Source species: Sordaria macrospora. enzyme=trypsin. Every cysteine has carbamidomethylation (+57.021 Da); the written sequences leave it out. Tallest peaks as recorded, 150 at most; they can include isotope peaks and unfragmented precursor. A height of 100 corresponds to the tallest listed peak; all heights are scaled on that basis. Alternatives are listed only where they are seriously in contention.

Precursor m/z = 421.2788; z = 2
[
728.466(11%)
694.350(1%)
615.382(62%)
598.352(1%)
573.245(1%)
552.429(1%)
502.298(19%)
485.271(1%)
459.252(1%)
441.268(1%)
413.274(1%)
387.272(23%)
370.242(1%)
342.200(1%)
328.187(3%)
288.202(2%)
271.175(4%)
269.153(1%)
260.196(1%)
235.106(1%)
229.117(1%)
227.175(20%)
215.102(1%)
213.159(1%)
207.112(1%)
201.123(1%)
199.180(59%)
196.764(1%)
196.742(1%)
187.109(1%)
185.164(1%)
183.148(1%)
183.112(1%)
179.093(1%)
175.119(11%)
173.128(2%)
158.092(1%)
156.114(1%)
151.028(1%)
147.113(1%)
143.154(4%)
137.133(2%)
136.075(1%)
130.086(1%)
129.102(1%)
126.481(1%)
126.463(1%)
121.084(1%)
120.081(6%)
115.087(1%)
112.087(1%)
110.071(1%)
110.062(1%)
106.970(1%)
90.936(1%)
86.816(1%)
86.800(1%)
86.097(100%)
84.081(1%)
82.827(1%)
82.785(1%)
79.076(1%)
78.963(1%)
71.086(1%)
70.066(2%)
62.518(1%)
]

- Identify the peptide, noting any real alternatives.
  ILLDVLR
Confidence: 0.99

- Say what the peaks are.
  y1: 175.119
y2: 288.202
y3: 387.272
y4: 502.298
y5: 615.382
y6: 728.466
b2: 227.175
y1-NH3: 158.092
y2-NH3: 271.175
y3-NH3: 370.242
y4-NH3: 485.271
y5-NH3: 598.352
a2: 199.180
int VL-CO: 185.164
int DV-CO: 187.109
int LD-CO: 201.123
int VL: 213.159
int DV: 215.102
int LD: 229.117
int LDV: 328.187
int LLD: 342.200
int LLDV: 441.268
imm L/I: 86.097
imm R-NH3: 112.087

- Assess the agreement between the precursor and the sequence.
  Theoretical m/z 421.2789; mass error -0.3 ppm.

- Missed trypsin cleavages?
  No missed sites.